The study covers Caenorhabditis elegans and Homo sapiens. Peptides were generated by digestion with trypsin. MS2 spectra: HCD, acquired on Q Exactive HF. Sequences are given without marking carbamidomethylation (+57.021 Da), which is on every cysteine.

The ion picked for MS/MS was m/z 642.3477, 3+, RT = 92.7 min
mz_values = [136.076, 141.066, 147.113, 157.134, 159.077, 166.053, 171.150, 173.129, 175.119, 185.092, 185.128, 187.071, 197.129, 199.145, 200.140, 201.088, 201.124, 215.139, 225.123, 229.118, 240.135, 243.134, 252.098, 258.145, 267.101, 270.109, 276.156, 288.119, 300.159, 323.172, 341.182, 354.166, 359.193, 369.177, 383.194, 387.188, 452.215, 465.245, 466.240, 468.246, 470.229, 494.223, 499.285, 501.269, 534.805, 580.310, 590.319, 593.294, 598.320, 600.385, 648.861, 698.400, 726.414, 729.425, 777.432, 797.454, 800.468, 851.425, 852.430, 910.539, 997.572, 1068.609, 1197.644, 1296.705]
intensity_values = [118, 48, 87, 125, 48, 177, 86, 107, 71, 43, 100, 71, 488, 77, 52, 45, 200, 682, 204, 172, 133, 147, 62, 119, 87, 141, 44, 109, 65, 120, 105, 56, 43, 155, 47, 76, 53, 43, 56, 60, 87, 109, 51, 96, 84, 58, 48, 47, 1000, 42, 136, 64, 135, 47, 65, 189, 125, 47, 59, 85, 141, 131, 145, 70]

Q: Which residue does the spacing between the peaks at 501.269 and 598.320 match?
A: Gap: 97.051 | Match: proline (P) | Residue mass: 97.053

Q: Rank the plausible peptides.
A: ELEGTVVEASLAKPPQEK
Posterior probability: 99%
Next best: none

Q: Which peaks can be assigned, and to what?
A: 147.113 y1 +K, 276.156 y2 +E, 501.269 y4 +PQ, 598.320 y5 +P, 726.414 y6 +K, 797.454 y7 +A, 910.539 y8 +L, 997.572 y9 +S, 499.285 y9++, 1068.609 y10 +A, 534.805 y10++, 1197.644 y11 +E, 1296.705 y12 +V, 648.861 y12++, 698.400 y13++ +V, 777.432 y15++ +GT, 243.134 b2 +EL, 258.145 y2-H2O, 387.188 y3-NH3, 580.310 y5-H2O, 590.319 y11-H2O++, 225.123 b2-H2O, 354.166 b3-H2O, 215.139 a2, 141.066 int(GT-H2O), 157.134 int(LA-CO), 159.077 int(GT), 171.150 int(VV-CO), 173.129 int(TV-CO), 185.128 int(LA), 187.071 int(EG), 199.145 int(VV), 200.140 int(AK), 201.088 int(EA), 201.124 int(TV), 229.118 int(VE), 270.109 int(EGT-H2O), 288.119 int(EGT), 300.159 int(LEG), 323.172 int(PPQ), 452.215 int(PPQE)

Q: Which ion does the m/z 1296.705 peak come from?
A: Ion y12 is the peak at m/z 1296.705: the last 12 residues (VEASLAKPPQEK), charge 1+.

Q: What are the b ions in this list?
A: b2.